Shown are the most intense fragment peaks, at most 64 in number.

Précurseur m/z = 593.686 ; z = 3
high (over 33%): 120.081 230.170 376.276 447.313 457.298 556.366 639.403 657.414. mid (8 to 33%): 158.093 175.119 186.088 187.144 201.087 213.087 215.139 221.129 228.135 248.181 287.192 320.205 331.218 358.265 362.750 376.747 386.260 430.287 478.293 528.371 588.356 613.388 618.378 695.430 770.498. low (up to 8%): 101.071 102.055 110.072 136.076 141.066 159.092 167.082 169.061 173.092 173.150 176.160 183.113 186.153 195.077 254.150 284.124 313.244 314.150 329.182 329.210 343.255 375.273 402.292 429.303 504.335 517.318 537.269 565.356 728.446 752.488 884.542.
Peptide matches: {"(tmt)-GVAVTLNAETFAK(tmt)": "99%"}
Modifications: a TMT 6/10/11-plex tag on the N-terminus and a TMT 6/10/11-plex tag on K13
Formula: C75[13C]8H137N17[15N]2O23
Theoretical neutral mass: 1778.0344 Da
Matched intensity: 72%
Cleavages seen: 10 of 12
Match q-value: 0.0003
Precursor neutral mass: 1778.036 Da
Order not fixed by the main ion series: A8-E9, T10-F11
What each peak is: [(102.055, "immonium E"), (120.081, "immonium F"), (158.093, "int NA-CO"), (173.092, "int AE-CO"), (186.088, "int NA"), (187.144, "int TL-CO"), (201.087, "int AE"), (215.139, "int TL"), (228.135, "int LN"), (230.170, "whole tag"), (287.192, "b1"), (329.182, "int TLN"), (358.265, "a2"), (376.276, "y1"), (386.260, "b2"), (429.303, "a3"), (430.287, "y2-NH3"), (447.313, "y2"), (457.298, "b3"), (528.371, "a4"), (556.366, "b4"), (639.403, "b5-H2O"), (657.414, "b5"), (695.430, "y4"), (752.488, "b6-H2O"), (770.498, "b6"), (884.542, "b7")]

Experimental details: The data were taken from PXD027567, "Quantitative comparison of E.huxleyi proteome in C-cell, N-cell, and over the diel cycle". organism=Emiliania huxleyi. The digestion used trypsin. Instrument = Q Exactive HF; fragmentation = HCD.